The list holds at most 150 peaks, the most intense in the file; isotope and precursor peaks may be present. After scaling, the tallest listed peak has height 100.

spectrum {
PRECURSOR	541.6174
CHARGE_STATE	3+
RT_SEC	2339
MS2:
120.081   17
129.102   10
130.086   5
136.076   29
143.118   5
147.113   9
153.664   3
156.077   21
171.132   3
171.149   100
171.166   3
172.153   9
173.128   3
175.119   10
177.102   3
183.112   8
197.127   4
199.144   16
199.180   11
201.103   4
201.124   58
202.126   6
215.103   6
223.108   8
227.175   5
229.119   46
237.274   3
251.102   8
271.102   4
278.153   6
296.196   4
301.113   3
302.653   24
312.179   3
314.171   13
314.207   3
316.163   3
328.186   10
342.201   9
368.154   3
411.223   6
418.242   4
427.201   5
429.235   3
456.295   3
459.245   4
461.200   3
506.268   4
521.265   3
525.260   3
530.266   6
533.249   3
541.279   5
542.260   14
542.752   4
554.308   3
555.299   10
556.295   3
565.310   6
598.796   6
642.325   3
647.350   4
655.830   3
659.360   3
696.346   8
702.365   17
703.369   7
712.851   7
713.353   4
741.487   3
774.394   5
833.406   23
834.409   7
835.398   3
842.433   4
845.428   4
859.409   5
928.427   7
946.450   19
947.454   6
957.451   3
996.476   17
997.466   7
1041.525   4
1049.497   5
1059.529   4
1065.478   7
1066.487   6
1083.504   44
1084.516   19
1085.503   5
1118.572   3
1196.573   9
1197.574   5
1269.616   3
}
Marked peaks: 156.077 (y1); 271.102 (y2); 427.201 (y3); 555.299 (y4); 278.153 (y4++); 702.365 (y5); 833.406 (y6); 996.476 (y7); 1083.504 (y8); 1196.573 (y9); 598.796 (y9++); 712.851 (y11++); 199.144 (b2); 314.171 (b3); 1065.478 (y8-H2O); 533.249 (y8-H2O++); 171.149 (a2); 173.128 (internal IS-CO); 183.112 (internal IS-H2O); 199.180 (internal LI-CO); 201.124 (internal IS); 215.103 (internal VD); 223.108 (internal SY-CO); 227.175 (internal LI); 229.119 (internal DL); 251.102 (internal SY); 296.196 (internal LIS-H2O); 314.207 (internal LIS); 328.186 (internal VDL); 342.201 (internal DLI); 429.235 (internal DLIS); 120.081 (F immonium); 136.076 (Y immonium); 172.153 (a2 iso1); 202.126 (internal IS iso1); 703.369 (y5 iso1); 713.353 (y11++ iso1); 834.409 (y6 iso1); 1066.487 (y8-H2O iso1); 1084.516 (y8 iso1); 1197.574 (y9 iso1)
Match: VVDLISYMFKRDH (confidence 0.99)
Formula: C74H115N19O20S
Calculated mass: 1621.8286 Da
Error: +1.1 ppm
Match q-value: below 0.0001
From protein: Glyceraldehyde-3-phosphate dehydrogenase (Q27652)
Protein's organism: Echinococcus multilocularis
Measured neutral mass: 1621.830 Da

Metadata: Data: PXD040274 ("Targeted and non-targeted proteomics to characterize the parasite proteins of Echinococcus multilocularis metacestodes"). The sample is from Echinococcus multilocularis. Recorded for this sample: material: metacestode vesicle tissue; method: nanoLC C18, Q Exactive, data-dependent label-free. The sample was digested using trypsin. Tandem mass spectra were obtained by HCD.